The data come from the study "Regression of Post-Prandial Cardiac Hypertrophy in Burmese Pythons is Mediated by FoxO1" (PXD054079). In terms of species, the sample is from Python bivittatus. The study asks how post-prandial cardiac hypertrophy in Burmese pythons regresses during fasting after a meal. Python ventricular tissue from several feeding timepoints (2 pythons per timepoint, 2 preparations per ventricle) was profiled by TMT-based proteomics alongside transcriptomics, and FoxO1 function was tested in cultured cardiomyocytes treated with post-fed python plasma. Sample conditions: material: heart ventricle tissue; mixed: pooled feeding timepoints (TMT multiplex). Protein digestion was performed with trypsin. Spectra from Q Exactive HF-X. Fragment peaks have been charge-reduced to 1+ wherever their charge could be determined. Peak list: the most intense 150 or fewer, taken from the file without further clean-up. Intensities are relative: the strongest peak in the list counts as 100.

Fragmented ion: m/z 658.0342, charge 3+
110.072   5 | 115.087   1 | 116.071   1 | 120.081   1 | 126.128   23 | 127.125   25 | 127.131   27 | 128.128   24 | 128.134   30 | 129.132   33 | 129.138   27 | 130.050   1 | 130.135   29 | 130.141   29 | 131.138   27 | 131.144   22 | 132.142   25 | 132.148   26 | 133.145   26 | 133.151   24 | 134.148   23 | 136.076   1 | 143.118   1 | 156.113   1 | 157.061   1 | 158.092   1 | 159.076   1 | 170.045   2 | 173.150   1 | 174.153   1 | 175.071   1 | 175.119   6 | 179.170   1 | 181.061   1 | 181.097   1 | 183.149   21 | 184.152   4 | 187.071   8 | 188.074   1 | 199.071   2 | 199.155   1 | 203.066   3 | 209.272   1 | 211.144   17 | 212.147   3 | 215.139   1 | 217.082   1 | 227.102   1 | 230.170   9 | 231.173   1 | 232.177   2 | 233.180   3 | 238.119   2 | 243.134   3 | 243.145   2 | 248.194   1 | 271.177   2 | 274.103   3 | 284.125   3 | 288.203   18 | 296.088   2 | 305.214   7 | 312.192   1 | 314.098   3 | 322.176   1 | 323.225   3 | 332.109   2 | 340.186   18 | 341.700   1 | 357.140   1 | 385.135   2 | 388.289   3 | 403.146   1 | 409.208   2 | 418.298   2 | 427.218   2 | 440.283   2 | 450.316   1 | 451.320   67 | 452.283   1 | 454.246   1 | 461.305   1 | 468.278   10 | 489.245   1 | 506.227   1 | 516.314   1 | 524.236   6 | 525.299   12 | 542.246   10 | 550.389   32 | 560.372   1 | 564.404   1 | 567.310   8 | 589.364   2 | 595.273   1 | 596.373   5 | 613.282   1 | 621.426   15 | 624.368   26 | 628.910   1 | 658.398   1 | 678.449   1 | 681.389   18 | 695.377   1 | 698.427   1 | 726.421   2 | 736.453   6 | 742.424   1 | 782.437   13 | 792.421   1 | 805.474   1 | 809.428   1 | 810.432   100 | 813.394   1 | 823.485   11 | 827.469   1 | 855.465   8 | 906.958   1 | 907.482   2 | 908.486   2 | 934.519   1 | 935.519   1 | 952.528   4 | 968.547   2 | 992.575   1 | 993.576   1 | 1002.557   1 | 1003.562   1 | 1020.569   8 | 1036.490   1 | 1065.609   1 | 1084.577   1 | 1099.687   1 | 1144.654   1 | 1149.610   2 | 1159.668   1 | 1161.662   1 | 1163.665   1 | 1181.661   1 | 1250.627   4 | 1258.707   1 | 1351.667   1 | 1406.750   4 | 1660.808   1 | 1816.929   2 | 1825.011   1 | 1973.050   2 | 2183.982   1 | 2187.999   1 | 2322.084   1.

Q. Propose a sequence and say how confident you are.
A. (tmtpro)-YGVGEPLESDAVK(tmtpro)
Est. probability: 99%

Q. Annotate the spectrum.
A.
mz,ion
451.320,y1
550.389,y2
621.426,y3
736.453,y4
823.485,y5
952.528,y6
1065.609,y7
468.278,b1
525.299,b2
624.368,b3
681.389,b4
810.432,b5
907.482,b6
1020.569,b7
1149.610,b8
1351.667,b10
805.474,y5-H2O
934.519,y6-H2O
1144.654,y8-H2O
792.421,b5-H2O
1002.557,b7-H2O
440.283,a1
596.373,a3
782.437,a5
992.575,a7
159.076,GE-CO internal
175.071,SD-CO internal
183.149,PL-CO internal
187.071,GE internal
199.071,ES-H2O internal
203.066,SD internal
211.144,PL internal
215.139,LE-CO internal
217.082,ES internal
227.102,EP internal
243.134,LE internal
274.103,SDA internal
284.125,GEP internal
314.098,ESD-H2O internal
322.176,EPL-H2O internal
332.109,ESD internal
340.186,EPL internal
403.146,ESDA internal
427.218,PLES internal
542.246,PLESD internal
613.282,PLESDA internal
136.076,Y immonium
305.214,whole tag
126.128,reporter
127.125,reporter
127.131,reporter
128.128,reporter
128.134,reporter
129.132,reporter
129.138,reporter
130.135,reporter
130.141,reporter
131.138,reporter
131.144,reporter
132.142,reporter
132.148,reporter
133.145,reporter
133.151,reporter
134.148,reporter
184.152,PL-CO internal iso1
188.074,GE internal iso1
212.147,PL internal iso1
908.486,b6 iso1
1003.562,b7-H2O iso1